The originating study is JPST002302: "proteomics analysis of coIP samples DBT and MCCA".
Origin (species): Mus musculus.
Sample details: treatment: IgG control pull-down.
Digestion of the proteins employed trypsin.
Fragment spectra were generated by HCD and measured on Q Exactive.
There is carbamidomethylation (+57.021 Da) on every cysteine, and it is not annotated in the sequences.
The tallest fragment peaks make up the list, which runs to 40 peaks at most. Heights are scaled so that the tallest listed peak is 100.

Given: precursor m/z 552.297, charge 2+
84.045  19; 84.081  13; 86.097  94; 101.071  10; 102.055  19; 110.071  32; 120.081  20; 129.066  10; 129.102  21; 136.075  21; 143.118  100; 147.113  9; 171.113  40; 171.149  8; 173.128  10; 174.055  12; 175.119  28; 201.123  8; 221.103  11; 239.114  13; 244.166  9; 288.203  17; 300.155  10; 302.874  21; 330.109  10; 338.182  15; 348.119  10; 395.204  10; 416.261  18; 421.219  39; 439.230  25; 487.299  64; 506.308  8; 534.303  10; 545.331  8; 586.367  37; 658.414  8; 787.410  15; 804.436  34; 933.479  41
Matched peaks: 175.119 y1, 288.203 y2, 416.261 y3, 487.299 y4, 586.367 y5, 804.436 y6, 933.479 y7, 171.113 b2, 300.155 b3, 787.410 y6-17, 143.118 a2, 330.109 int. EW(+31.99)-18, 348.119 int. EW(+31.99), 84.045 immonium E-18, 86.097 immonium L/I, 101.071 immonium Q, 102.055 immonium E
Rank 1: GLEW(+31.99)VAQIR
Estimated confidence: 90%
Runners-up: none close
Elemental formula: C49H78N14O15 | Monoisotopic mass: 1102.5771 Da | Bond coverage: 7 of 8 | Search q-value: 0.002 | Measured neutral mass: 1102.579 Da